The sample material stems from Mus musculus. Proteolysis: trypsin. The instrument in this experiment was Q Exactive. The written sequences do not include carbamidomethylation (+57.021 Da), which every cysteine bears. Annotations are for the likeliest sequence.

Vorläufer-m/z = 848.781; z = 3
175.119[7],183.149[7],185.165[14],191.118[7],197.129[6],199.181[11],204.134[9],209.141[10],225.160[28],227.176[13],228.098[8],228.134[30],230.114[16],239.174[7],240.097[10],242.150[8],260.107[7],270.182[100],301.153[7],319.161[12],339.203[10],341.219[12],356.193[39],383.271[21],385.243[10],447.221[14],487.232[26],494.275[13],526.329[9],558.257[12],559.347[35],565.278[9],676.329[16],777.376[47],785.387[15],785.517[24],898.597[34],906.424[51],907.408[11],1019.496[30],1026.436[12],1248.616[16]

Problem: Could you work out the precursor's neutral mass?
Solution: The expression (m/z − 1.00728) × 3 evaluates to 2543.321 Da.

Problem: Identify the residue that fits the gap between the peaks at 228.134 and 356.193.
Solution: It works out to 128.059, which fits glutamine (Q) (residue mass 128.059).

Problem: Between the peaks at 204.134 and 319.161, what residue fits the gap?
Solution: The two peaks differ by 115.027; this matches aspartate (D), residue mass 115.027.

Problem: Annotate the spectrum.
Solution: 204.13 [y2], 319.16 [y3], 447.22 [y4], 676.33 [y6], 777.38 [y7], 906.42 [y8], 1019.50 [y9], 1248.62 [y11], 228.13 [b2], 356.19 [b3], 487.23 [b4], 785.39 [b7], 301.15 [y3-18], 558.26 [y5-17], 565.28 [y10-18^2], 199.18 [int. LI-28], 227.18 [int. LI], 230.11 [int. TQ], 242.15 [int. QI], 260.11 [int. QM], 385.24 [int. GLIT]

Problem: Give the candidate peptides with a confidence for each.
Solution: VQQMIGQIDGLITQLETTQQDGK
Estimated confidence: 0.90

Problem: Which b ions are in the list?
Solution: b2, b3, b4 and b7.

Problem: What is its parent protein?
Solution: Mitochondrial proton/calcium exchanger protein (Letm1, Q9Z2I0), residues 611 to 633.

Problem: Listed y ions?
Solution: y2, y3, y4, y6, y7, y8, y9 and y11.